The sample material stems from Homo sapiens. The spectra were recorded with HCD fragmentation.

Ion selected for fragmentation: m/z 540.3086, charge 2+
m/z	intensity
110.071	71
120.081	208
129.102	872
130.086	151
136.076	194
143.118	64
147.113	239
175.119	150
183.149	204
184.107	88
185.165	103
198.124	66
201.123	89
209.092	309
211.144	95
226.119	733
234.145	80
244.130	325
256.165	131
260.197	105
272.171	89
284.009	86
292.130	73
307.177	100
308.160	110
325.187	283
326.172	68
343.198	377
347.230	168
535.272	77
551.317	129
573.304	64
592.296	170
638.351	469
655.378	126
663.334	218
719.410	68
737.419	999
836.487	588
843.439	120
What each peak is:
y1: 147.11
y2: 260.20
y3: 347.23
y5: 551.32
y6: 638.35
y7: 737.42
y8: 836.49
b2: 244.13
b3: 343.20
y1-H2O: 129.10
y1-NH3: 130.09
y7-H2O: 719.41
b2-H2O: 226.12
b3-H2O: 325.19
b3-NH3: 326.17
SL internal: 201.12
SGF internal: 292.13
imm(F): 120.08
Best hit: DKVVSGFSLK [0.99]
Molecular formula: C49H82N12O15 | Precursor error: +0.4 ppm | Matched intensity: 69% | Protein's organism: Homo sapiens